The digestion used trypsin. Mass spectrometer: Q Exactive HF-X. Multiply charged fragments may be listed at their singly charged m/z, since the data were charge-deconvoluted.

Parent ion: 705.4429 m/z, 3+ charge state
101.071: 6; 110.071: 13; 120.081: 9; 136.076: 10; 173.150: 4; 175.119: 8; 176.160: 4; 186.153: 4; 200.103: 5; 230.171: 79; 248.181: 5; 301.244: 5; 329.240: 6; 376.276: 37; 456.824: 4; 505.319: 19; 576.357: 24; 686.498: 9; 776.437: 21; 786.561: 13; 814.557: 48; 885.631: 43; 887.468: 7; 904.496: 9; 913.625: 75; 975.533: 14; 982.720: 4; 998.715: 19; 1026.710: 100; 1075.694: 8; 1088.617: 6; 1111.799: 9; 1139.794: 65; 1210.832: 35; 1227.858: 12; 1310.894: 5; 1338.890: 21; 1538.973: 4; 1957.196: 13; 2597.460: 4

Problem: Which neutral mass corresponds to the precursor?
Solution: 2113.307 Da, calculated as (m/z − 1.00728) × 3.

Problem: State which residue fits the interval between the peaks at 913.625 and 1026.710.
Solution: The gap equals 113.085 and corresponds to leucine or isoleucine (L/I), which has a residue mass of 113.084.

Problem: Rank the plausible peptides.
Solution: (+229.16)-VK(+229.16)QVLLAQAEAEK(+229.16)
Est. probability: 99%

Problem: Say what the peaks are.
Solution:
101.071: Imm-Q
200.103: int(AQ)
230.171: tag ion
301.244: a1
329.240: b1
376.276: y1
505.319: y2
576.357: y3
686.498: b2
776.437: y5
786.561: a3
814.557: b3
885.631: a4
887.468: y6-NH3
904.496: y6
913.625: b4
975.533: y7
998.715: a5
1026.710: b5
1088.617: y8
1111.799: a6
1139.794: b6
1210.832: b7
1310.894: a8
1338.890: b8
1538.973: b10